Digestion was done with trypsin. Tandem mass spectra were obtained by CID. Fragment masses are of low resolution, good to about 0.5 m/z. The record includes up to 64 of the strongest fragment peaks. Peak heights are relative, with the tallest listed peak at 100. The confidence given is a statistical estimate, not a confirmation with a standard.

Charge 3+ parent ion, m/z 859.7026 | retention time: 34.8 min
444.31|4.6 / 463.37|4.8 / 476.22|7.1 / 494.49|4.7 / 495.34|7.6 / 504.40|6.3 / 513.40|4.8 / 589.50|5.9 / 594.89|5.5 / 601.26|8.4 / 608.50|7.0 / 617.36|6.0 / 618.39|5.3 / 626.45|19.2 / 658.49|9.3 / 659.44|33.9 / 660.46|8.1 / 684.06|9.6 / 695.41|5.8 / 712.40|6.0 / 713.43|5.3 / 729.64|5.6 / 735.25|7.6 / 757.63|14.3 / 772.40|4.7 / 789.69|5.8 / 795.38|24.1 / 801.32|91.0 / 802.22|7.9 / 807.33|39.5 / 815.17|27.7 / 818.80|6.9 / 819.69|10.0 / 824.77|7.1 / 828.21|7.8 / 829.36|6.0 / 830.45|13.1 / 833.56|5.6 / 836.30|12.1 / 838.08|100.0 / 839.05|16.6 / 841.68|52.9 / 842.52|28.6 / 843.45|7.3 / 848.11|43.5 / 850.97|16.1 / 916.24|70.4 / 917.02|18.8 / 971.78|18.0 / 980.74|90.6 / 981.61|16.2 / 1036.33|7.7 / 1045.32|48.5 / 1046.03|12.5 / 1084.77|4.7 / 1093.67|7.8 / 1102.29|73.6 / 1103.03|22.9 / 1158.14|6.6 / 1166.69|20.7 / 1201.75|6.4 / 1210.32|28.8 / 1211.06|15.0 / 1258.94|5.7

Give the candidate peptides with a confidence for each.
  ASSENEETTDFDNTDSKTESLEK | very strong

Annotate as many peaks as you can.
{"980.74": "y17 2+", "1102.29": "y19 2+", "916.24": "y16 2+", "1045.32": "y18 2+", "848.11": "b8", "807.33": "y21 3+", "1210.32": "y21 2+", "815.17": "y14 2+", "1166.69": "y20 2+", "626.45": "y11 2+", "757.63": "y13 2+", "836.30": "y22 3+", "684.06": "y12 2+", "601.26": "b6-NH3", "476.22": "y4"}

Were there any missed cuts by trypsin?
1, on the C-terminal side of K17.

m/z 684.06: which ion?
You are looking at y12 2+ at m/z 684.06, which corresponds to the last 12 residues (DNTDSKTESLEK), charge 2+.